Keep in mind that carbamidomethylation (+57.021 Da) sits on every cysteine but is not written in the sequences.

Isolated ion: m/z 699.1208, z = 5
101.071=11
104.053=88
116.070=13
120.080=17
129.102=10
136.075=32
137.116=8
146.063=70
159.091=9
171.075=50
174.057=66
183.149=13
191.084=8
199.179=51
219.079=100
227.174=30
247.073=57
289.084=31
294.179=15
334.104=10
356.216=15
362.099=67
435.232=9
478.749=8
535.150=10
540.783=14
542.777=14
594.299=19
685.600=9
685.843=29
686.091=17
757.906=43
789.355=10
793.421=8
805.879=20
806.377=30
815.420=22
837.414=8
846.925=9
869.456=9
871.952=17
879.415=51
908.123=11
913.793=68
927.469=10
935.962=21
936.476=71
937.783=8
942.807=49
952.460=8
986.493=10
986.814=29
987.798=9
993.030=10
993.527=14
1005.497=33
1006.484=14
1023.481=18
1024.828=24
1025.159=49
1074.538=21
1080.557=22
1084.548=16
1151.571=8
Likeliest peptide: (+42.01)-MDMDMSPLRPQNYLFGCELKADKDYHFK, 99%
Modified residues: acetylation on the N-terminus | Theoretical neutral mass: 3490.5818 Da | Matched intensity: 59% | Backbone bonds with an ion: 15 of 27 | From protein: Nucleophosmin (NPM1, P06748) | Species: Homo sapiens
Interpreted peaks: 294.179 = y(2); 594.299 = y(4); 837.414 = y(6); 952.460 = y(7); 1023.481 = y(8); 1151.571 = y(9); 805.879 = y(13)^2+; 879.415 = y(14)^2+; 935.962 = y(15)^2+; 913.793 = y(22)^3+; 942.807 = y(23)^3+; 986.493 = y(24)^3+; 1024.828 = y(25)^3+; 174.057 = b(1); 289.084 = b(2); 535.150 = b(4); 129.102 = y(1)-18; 146.063 = a(1); 191.084 = int. MS-28; 219.079 = int. MS; 247.073 = int. DM; 334.104 = int. DMS; 362.099 = int. DMD; 101.071 = Q immonium; 104.053 = M immonium; 120.080 = F immonium; 136.075 = Y immonium; 806.377 = y(13)^2+ M+1; 1025.159 = y(25)^3+ M+1

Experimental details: Origin (species): Homo sapiens. Experimental condition: extract: whole proteome; method: triplex SILAC (light/medium/heavy), basic reversed-phase fractionation, Q Exactive; silac mix: light lenalidomide 1 uM, medium lenalidomide 10 uM, heavy DMSO; fraction: 23. These are HCD spectra.